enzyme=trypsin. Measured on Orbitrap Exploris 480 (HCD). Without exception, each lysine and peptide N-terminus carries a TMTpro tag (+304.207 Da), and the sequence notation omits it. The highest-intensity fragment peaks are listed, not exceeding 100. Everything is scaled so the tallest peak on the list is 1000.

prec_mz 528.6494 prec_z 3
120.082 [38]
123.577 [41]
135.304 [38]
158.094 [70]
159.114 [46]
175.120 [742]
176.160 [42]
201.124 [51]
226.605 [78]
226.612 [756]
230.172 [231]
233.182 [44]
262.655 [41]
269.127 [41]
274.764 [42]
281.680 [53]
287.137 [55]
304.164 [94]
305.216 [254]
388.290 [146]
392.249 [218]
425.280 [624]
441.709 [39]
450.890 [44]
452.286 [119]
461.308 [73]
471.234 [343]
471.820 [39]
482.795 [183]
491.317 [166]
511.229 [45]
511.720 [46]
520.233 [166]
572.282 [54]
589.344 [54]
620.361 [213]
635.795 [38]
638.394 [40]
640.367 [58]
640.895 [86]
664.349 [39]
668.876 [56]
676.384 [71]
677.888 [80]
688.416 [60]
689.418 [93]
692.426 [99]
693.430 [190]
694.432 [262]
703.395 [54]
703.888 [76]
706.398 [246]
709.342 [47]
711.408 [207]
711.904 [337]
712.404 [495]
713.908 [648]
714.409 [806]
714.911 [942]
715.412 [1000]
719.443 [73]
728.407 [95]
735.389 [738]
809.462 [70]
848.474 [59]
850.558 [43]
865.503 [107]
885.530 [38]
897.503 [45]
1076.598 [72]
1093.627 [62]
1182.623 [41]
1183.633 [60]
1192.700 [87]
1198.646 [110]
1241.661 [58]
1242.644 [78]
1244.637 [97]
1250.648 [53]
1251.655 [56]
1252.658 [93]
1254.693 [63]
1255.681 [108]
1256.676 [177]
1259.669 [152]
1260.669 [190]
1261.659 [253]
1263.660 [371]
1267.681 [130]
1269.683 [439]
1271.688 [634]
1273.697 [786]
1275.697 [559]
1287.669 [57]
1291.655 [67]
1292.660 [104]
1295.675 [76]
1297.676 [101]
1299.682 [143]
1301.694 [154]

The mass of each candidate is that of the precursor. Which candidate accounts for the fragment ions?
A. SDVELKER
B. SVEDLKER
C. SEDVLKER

It is B, SVEDLKER. Matches among the b and y ions: 8 for A, 12 for B and 8 for C.

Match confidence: 99%
Fragment ions: 175.12 is y1; 304.16 is y2; 425.28 is y4 2+; 482.80 is y5 2+; 1093.63 is y6; 1192.70 is y7; 392.25 is b1; 491.32 is b2; 620.36 is b3; 735.39 is b4; 848.47 is b5; 640.90 is b6 2+; 158.09 is y1-NH3; 287.14 is y2-NH3; 719.44 is y3-NH3; 1076.60 is y6-NH3; 305.22 is cleaved tag